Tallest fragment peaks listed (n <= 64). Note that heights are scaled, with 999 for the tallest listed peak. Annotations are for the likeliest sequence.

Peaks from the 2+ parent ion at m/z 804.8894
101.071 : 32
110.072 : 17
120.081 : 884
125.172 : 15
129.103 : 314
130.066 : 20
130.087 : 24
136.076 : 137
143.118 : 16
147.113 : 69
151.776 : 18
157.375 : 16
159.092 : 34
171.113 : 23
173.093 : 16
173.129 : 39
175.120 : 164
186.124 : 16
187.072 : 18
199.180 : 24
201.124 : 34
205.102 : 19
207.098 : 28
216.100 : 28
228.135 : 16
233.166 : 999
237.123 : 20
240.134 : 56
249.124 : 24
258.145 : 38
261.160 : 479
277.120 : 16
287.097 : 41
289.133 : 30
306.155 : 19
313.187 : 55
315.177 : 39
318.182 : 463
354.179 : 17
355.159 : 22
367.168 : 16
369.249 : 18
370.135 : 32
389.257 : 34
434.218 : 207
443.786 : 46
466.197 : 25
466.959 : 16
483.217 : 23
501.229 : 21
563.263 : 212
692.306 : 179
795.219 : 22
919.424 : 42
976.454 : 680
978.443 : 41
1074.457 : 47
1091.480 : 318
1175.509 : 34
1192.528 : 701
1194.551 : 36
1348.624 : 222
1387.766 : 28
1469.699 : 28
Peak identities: {"175.120": "y1 +R", "434.218": "y4 +GAM", "563.263": "y5 +E", "692.306": "y6 +E", "919.424": "y8 +NL", "976.454": "y9 +G", "1091.480": "y10 +D", "1192.528": "y11 +T", "1348.624": "y13 +GV", "261.160": "b2 +FI", "318.182": "b3 +G", "289.133": "y2-NH3", "1074.457": "y10-NH3", "1175.509": "y11-NH3", "233.166": "a2", "143.118": "internal IG-CO", "171.113": "internal IG", "173.129": "internal VT-CO", "187.072": "internal EG", "201.124": "internal VT", "228.135": "internal NL", "240.134": "internal GVT-H2O", "258.145": "internal GVT", "287.097": "internal DGN", "120.081": "immonium F"}
Best candidate: FIGVTDGNLEEGAMR
Confidence: 0.99
Modifications: none; Molecular formula: C68H109N19O24S; Explained intensity: 81%; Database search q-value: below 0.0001; Measured neutral mass: 1607.764 Da; Order taken from the database: F1-I2, N8-L9, G12-M14

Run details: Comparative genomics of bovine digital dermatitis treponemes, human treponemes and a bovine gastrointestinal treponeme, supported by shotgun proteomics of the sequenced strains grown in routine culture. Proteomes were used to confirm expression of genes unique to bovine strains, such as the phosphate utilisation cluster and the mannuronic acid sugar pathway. Recorded for this sample: material: cell pellet. Cleaved with trypsin. MS instrument: Q Exactive.